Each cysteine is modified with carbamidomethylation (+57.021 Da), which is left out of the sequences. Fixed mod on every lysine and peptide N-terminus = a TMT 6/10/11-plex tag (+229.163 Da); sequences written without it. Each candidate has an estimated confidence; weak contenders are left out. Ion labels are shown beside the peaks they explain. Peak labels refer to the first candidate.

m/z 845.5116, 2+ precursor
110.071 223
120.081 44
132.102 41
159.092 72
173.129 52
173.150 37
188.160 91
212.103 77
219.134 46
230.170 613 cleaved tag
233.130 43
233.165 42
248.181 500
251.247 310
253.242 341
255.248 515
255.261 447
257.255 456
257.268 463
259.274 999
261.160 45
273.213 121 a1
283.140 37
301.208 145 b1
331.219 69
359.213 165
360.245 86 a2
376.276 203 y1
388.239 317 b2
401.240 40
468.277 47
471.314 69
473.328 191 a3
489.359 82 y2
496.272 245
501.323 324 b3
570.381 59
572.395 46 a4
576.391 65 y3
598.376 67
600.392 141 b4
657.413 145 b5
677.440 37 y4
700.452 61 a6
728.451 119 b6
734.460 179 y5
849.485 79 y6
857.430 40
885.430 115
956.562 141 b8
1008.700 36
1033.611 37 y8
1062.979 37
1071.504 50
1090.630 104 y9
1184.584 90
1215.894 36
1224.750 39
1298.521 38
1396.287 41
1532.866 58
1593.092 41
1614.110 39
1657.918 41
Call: ASLVGALDGTSLK (secure, 99%)
Modified residues: only the fixed ones; Formula: C69[13C]8H134N16[15N]2O23; Theoretical neutral mass: 1689.0078 Da; Error: +0.5 ppm; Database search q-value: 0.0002; Protein: Vitellogenic carboxypeptidase-like protein (MGAL_10B061848, A0A8B6DLG6); Precursor neutral mass: 1689.009 Da

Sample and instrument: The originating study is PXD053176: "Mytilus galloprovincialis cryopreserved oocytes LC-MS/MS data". The sample was obtained from Mytilus galloprovincialis. The enzyme used for digestion was trypsin. The mass spectrometer was LTQ Orbitrap Elite.